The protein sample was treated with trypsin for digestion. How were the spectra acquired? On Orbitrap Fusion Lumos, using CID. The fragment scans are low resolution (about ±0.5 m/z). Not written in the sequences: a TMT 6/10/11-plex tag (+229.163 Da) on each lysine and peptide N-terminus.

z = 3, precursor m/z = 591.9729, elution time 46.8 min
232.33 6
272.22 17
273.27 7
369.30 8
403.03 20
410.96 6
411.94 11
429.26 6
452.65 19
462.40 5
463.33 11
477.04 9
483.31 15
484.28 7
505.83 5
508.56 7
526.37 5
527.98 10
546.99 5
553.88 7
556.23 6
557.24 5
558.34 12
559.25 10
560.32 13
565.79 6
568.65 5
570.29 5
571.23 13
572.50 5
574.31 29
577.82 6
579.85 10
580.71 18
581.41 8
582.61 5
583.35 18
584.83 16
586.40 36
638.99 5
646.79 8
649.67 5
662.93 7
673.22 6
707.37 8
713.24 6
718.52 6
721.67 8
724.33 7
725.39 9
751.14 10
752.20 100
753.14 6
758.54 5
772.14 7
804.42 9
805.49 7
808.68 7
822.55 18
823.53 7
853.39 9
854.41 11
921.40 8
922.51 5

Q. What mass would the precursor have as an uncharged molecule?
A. 1772.897 Da [(m/z − 1.00728) × 3].

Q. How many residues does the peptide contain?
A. The peptide has 13 residues.

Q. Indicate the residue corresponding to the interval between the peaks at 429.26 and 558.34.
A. Measured gap 129.08 versus residue mass 129.04: a match to glutamate (E).

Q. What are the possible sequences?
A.
* AQEYTVEQLNHGR | 99%

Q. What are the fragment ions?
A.
232.33	y2
369.30	y3
429.26	b2
477.04	y8++
483.31	y4
558.34	b3
586.40	parent-H2O+++
646.79	b9++
724.33	y6
772.14	b11++
804.42	b5-H2O
822.55	b5
823.53	b5 M+1
853.39	y7
921.40	b6
922.51	b6 M+1

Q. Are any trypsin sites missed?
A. None.